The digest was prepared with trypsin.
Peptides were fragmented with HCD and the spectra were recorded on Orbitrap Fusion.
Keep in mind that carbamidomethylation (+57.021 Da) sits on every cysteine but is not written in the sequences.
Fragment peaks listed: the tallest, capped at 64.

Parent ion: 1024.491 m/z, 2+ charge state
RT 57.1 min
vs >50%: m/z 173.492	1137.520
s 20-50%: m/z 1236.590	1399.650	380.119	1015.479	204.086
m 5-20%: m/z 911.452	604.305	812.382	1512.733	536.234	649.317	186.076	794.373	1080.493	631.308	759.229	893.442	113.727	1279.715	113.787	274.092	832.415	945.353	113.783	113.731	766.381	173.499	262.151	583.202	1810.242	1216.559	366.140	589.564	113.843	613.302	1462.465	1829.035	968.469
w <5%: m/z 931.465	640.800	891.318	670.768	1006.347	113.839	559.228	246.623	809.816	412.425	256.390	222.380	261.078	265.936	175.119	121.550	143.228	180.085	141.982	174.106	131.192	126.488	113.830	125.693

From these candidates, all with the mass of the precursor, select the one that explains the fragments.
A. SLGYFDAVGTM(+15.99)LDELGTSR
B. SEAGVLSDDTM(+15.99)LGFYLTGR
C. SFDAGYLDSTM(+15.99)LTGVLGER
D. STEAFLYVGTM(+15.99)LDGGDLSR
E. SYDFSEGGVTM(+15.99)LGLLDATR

Option D. Series b and y, matched ions: 2 for A, 1 for B, 1 for C, 15 for D and 1 for E.

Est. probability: 99%
Peak labels: [(175.119, "y1"), (262.151, "y2"), (536.234, "b5"), (604.305, "y6"), (631.308, "b6-H2O"), (649.317, "b6"), (794.373, "b7-H2O"), (812.382, "b7"), (832.415, "y8"), (893.442, "b8-H2O"), (911.452, "b8"), (968.469, "b9"), (1015.479, "parent-H2O 2+"), (1080.493, "y10"), (1137.520, "y11"), (1216.559, "b11"), (1236.590, "y12"), (1399.650, "y13"), (1512.733, "y14")]